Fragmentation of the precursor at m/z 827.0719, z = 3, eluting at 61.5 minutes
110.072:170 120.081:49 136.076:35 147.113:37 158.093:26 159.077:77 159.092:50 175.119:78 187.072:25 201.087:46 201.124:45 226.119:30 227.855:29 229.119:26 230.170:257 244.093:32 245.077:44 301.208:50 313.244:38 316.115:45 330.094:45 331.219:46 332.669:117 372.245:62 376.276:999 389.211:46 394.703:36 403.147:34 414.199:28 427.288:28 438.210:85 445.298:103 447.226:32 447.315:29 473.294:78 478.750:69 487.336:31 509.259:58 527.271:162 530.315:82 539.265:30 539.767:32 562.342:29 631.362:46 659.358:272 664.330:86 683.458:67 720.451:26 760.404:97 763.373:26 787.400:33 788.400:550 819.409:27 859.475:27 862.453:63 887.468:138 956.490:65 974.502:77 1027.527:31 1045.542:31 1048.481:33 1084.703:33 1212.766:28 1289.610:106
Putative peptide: (tmt)-AATGEEVSAEDLGGADLHC(triox)K(tmt)
Match probability: 90%
Mods: a TMT 6/10/11-plex tag on the N-terminus, trioxidation on C19 and a TMT 6/10/11-plex tag on K20; Chemical formula: C96[13C]8H169N25[15N]2O40S; Calculated mass: 2478.1950 Da; Matched intensity: 80%; Backbone bonds with an ion: 15 of 19; From protein: Probable methylcrotonoyl-CoA carboxylase beta chain, mitochondrial (Mccc2, Q9V9A7); Position in protein: 248-267; Organism: Drosophila melanogaster; Measured neutral mass: 2478.194 Da; Order not shown by the fragments: E10-D11, G13-D16
Labelled peaks:
376.28 → y1
527.27 → y2
664.33 → y3
332.67 → y3++
389.21 → y4++
539.27 → y8++
301.21 → b1
372.25 → b2
473.29 → b3
530.32 → b4
659.36 → b5
788.40 → b6
887.47 → b7
974.50 → b8
1045.54 → b9
1289.61 → b11
509.26 → y2-H2O
438.21 → y5-NH3++
956.49 → b8-H2O
1027.53 → b9-H2O
445.30 → a3
631.36 → a5
760.40 → a6
859.48 → a7
159.08 → internal TG
187.07 → internal GE
201.09 → internal AE
201.12 → internal EV-CO
229.12 → internal EV
244.09 → internal GAD
245.08 → internal ED
316.12 → internal GEE
403.15 → internal SAED
110.07 → H immonium
230.17 → intact tag
539.77 → y8++ iso1

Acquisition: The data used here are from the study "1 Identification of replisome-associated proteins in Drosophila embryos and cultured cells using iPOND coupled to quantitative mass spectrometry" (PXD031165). The sample was prepared from Drosophila melanogaster. Experimental condition: extract: iPOND streptavidin pull-down of EdU-labelled nascent chromatin; multiplexed conditions: EdU pulse and thymidine chase replicates. Digestion of the proteins employed trypsin. MS2 fragmentation method: HCD.